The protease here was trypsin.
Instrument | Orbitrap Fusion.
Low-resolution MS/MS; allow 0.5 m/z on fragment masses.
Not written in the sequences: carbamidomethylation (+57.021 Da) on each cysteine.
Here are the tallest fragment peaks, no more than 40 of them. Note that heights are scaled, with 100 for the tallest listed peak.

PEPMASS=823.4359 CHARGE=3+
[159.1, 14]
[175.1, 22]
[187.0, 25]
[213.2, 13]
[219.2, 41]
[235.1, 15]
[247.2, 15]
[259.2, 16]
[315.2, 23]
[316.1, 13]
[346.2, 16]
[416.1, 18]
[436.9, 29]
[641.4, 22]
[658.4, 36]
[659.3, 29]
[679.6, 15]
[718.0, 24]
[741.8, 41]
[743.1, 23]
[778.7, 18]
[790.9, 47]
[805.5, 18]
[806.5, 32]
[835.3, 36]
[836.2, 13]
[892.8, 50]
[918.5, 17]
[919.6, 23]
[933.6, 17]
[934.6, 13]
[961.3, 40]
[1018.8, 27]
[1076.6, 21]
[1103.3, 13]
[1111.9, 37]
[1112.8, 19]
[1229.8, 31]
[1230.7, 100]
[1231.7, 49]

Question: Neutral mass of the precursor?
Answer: Evaluating 3 × (m/z − 1.00728) gives 2467.286 Da.

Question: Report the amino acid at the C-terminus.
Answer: R (arginine).

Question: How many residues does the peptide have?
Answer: 21 amino acid residues.

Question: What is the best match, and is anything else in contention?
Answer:
1. VFADDHDLALISIADLIEWRR	99%

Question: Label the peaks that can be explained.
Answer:
y1	175.1
y3^2	259.2
y6^2	436.9
y12^2	743.1
y13^2	778.7
y14^2	835.3
y15^2	892.8
y16^2	961.3
y16^3	641.4
y17^2	1018.8
y17^3	679.6
y18^3	718.0
y19^2	1111.9
y20^3	790.9
b2	247.2
a2	219.2
b14^2 or y19^3	741.8
Imm-W	159.1

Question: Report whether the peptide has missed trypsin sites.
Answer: No cut occurred after R20, so the count is 1.

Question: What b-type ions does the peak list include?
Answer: b2.